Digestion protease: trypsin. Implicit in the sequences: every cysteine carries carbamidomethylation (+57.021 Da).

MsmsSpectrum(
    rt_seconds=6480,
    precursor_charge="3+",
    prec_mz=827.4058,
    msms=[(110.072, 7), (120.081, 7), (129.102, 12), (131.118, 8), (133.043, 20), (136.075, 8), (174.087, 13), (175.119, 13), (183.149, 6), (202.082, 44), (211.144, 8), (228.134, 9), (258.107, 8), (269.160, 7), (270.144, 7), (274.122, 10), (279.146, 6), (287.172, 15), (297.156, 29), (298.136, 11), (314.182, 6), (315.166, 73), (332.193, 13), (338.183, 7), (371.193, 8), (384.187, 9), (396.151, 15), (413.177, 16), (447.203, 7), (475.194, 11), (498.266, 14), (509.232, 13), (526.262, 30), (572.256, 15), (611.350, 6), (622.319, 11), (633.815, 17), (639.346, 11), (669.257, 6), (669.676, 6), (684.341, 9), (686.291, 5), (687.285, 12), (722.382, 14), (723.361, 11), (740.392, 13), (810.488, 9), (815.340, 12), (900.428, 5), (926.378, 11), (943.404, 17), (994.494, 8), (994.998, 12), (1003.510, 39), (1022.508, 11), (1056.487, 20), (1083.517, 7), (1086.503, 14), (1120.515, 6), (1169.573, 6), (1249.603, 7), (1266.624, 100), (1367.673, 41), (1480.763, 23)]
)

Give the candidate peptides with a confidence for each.
NSLCPSGGNILTPLLQQDCHQK
Probability: 0.99

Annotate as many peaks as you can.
{"110.072": "imm. H", "129.102": "y1-H2O", "133.043": "imm. C(cam)", "174.087": "a2", "183.149": "internal-PL-CO", "202.082": "b2", "211.144": "internal-PL", "228.134": "internal-NI", "274.122": "internal-LC", "287.172": "a3", "297.156": "b3-H2O", "298.136": "b3-NH3", "315.166": "b3", "413.177": "internal-PSGGN", "447.203": "a4", "475.194": "b4", "526.262": "internal-PSGGNI", "572.256": "b5", "633.815": "y10++", "684.341": "y11++", "687.285": "y5", "815.340": "y6", "926.378": "y7-NH3", "943.404": "y7", "994.494": "y18-H2O++", "994.998": "y18-NH3++", "1003.510": "y18++", "1056.487": "y8", "1083.517": "y19++", "1169.573": "y9", "1249.603": "y10-NH3", "1266.624": "y10", "1367.673": "y11", "1480.763": "y12"}

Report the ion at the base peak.
m/z 1266.624 = y10; the last 10 residues (PLLQQDCHQK), charge 1+.

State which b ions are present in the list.
b2, b3, b4 and b5.

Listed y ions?
y5, y6, y7, y8, y9, y10, y11, y12, y18 and y19.